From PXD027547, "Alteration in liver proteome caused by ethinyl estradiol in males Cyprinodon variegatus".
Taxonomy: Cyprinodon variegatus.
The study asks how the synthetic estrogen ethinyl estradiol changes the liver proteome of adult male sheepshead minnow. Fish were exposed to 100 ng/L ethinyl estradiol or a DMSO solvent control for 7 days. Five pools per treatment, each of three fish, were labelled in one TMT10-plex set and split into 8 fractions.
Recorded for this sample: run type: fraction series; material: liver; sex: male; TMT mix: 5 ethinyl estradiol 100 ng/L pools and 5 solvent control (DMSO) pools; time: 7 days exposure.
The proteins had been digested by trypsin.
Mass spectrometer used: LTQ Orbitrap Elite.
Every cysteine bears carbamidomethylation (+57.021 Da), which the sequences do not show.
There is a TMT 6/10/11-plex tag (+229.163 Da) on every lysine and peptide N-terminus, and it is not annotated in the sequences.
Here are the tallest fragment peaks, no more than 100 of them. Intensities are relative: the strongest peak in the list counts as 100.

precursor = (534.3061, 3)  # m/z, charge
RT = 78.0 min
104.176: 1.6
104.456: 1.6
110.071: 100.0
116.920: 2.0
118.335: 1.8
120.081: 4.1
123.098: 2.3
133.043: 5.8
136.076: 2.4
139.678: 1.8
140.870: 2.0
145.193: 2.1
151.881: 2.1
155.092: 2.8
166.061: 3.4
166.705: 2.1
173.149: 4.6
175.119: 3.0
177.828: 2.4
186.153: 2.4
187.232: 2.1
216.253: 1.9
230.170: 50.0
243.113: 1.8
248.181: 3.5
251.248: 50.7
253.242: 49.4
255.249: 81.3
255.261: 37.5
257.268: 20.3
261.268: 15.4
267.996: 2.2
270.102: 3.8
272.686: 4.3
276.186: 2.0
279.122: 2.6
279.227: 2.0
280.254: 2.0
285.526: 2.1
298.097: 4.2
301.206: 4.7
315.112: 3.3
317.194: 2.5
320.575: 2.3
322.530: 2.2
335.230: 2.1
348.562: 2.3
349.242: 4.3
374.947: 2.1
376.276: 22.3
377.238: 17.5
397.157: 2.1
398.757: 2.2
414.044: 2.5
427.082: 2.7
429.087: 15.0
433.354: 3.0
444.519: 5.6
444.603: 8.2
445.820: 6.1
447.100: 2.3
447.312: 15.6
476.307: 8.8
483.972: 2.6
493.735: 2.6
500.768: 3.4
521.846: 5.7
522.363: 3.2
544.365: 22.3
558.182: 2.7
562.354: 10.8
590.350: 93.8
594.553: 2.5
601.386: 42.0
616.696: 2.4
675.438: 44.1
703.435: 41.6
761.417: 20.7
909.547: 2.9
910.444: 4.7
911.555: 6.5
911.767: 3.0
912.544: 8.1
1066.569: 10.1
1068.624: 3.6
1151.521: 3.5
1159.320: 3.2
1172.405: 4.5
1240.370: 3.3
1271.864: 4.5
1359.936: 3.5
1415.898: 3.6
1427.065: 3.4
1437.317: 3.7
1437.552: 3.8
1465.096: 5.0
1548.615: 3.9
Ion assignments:
  110.07 immonium H
  120.08 immonium F
  133.04 immonium C(cam)
  230.17 intact tag
  272.69 y3++
  315.11 internal-CGP
  349.24 a1
  376.28 y1
  377.24 b1
  447.31 y2
  476.31 b2
  500.77 b7++
  544.37 y3
  562.35 a4
  590.35 b4
  601.39 y4
  675.44 a5
  703.44 b5
  761.42 y5
Likeliest peptide: FVGGIHCGPAK - 99%
Modifications: only the fixed ones | Formula: C67[13C]8H119N17[15N]2O17S | Monoisotopic mass: 1599.8961 Da | Bond coverage: 9 of 10 | Measured neutral mass: 1599.896 Da | Stretches of unproven order: none